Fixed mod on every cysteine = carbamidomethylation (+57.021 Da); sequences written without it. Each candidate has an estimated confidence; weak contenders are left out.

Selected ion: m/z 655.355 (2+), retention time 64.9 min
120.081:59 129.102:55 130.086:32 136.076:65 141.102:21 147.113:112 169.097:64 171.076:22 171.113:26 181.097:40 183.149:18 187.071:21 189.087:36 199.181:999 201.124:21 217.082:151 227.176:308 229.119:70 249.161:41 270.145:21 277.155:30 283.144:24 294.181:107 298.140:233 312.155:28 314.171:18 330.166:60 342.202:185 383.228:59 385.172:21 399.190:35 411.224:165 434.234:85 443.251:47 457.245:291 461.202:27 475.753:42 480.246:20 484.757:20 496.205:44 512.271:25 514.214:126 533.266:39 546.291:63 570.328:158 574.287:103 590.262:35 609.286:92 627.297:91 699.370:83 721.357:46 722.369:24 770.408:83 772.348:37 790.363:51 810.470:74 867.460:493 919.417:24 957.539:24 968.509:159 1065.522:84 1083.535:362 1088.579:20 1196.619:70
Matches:
#1 LLDTPAEIYFK | confident, 99%
Elemental formula: C63H96N12O18
Theoretical neutral mass: 1308.6966 Da
Matched intensity: 83%
Bonds covered: 10 of 10
From protein: tryptophan synthase (GQ588_08295, A0A857DH23)
Protein's organism: Dehalobacter restrictus
Fragment ions: {"imm(F)": 120.081, "y1-H2O": 129.102, "y1-NH3": 130.086, "imm(Y)": 136.076, "internal PA-CO": 141.102, "y1": 147.113, "internal PA": 169.097, "internal DT-CO": 189.087, "a2": 199.181, "internal LD-CO": 201.124, "internal DT": 217.082, "b2": 227.176, "internal LD": 229.119, "internal TPA": 270.145, "y2-NH3": 277.155, "y2": 294.181, "internal PAE": 298.140, "internal LDT-H2O": 312.155, "internal AEI": 314.171, "internal LDT": 330.166, "b3": 342.202, "internal DTPA": 385.172, "internal TPAE": 399.190, "internal PAEI": 411.224, "y7^2+": 434.234, "b4": 443.251, "y3": 457.245, "y8-H2O^2+": 475.753, "y8^2+": 484.757, "y9-H2O^2+": 533.266, "y4": 570.328, "internal PAEIY": 574.287, "y5": 699.370, "internal PAEIYF": 721.357, "b7-H2O": 722.369, "y6": 770.408, "y7": 867.460, "y8": 968.509, "y9-H2O": 1065.522, "y9": 1083.535, "y10": 1196.619}

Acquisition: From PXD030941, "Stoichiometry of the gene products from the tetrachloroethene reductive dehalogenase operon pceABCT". The sample comes from Dehalobacter restrictus. For digestion, trypsin was used. Which instrument and fragmentation? Orbitrap Exploris 480 and HCD.